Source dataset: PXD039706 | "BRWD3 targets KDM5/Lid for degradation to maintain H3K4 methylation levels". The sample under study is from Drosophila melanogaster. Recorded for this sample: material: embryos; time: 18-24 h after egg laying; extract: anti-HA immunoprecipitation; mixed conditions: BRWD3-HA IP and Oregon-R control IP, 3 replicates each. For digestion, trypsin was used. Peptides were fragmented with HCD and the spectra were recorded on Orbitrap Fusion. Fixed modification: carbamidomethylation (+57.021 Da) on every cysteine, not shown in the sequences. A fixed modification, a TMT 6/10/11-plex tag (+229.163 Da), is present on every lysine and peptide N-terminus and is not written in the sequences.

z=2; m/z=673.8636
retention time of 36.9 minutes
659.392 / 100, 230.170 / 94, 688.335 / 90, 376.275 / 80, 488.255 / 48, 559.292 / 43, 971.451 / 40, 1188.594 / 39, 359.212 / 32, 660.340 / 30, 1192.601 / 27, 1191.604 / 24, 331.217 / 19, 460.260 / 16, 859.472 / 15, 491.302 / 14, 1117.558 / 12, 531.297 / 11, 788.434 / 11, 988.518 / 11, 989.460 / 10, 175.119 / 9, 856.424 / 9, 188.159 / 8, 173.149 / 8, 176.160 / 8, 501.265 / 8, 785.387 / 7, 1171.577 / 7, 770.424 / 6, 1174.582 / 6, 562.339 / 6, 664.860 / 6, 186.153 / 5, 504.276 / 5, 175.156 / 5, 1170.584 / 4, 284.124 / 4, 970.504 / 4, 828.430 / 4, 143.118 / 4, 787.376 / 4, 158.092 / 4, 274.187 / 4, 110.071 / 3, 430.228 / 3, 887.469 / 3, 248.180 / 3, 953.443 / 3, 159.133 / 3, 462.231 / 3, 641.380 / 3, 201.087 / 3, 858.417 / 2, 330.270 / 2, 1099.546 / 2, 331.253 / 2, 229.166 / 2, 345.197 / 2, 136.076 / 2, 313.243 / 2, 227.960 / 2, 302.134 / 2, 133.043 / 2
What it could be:
1. EEAEPADK (99%)
Modifications: only the fixed ones; Monoisotopic mass: 1345.7131 Da; Intensity explained: 75%; Bonds covered: 7 of 7; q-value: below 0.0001; Protein: Guanine nucleotide-binding protein-like 3 homolog (Ns1, Q8MT06); Protein positions: 481-488; Taxon: Drosophila melanogaster; Precursor neutral mass: 1345.713 Da
Peak assignments:
659.392 / 100 = y(4), 230.170 / 94 = whole tag, 688.335 / 90 = b(4), 376.275 / 80 = y(1), 488.255 / 48 = b(2), 559.292 / 43 = b(3), 971.451 / 40 = b(7), 1188.594 / 39 = unassigned, 359.212 / 32 = b(1), 660.340 / 30 = a(4), 1192.601 / 27 = unassigned, 1191.604 / 24 = unassigned, 331.217 / 19 = a(1), 460.260 / 16 = a(2), 859.472 / 15 = y(6), 491.302 / 14 = y(2), 1117.558 / 12 = unassigned, 531.297 / 11 = a(3), 788.434 / 11 = y(5), 988.518 / 11 = y(7), 989.460 / 10 = unassigned, 175.119 / 9 = unassigned, 856.424 / 9 = b(6), 188.159 / 8 = unassigned, 173.149 / 8 = unassigned, 176.160 / 8 = unassigned, 501.265 / 8 = unassigned, 785.387 / 7 = b(5), 1171.577 / 7 = unassigned, 770.424 / 6 = y(5)-H2O, 1174.582 / 6 = unassigned, 562.339 / 6 = y(3), 664.860 / 6 = p-H2O++, 186.153 / 5 = unassigned, 504.276 / 5 = unassigned, 175.156 / 5 = unassigned, 1170.584 / 4 = unassigned, 284.124 / 4 = int PAD, 970.504 / 4 = y(7)-H2O, 828.430 / 4 = a(6), 143.118 / 4 = unassigned, 787.376 / 4 = unassigned, 158.092 / 4 = unassigned, 274.187 / 4 = unassigned, 110.071 / 3 = unassigned, 430.228 / 3 = unassigned, 887.469 / 3 = unassigned, 248.180 / 3 = unassigned, 953.443 / 3 = b(7)-H2O, 159.133 / 3 = unassigned, 462.231 / 3 = unassigned, 641.380 / 3 = y(4)-H2O, 201.087 / 3 = int EA, 858.417 / 2 = unassigned, 330.270 / 2 = unassigned, 1099.546 / 2 = unassigned, 331.253 / 2 = unassigned, 229.166 / 2 = unassigned, 345.197 / 2 = unassigned, 136.076 / 2 = unassigned, 313.243 / 2 = unassigned, 227.960 / 2 = unassigned, 302.134 / 2 = unassigned, 133.043 / 2 = unassigned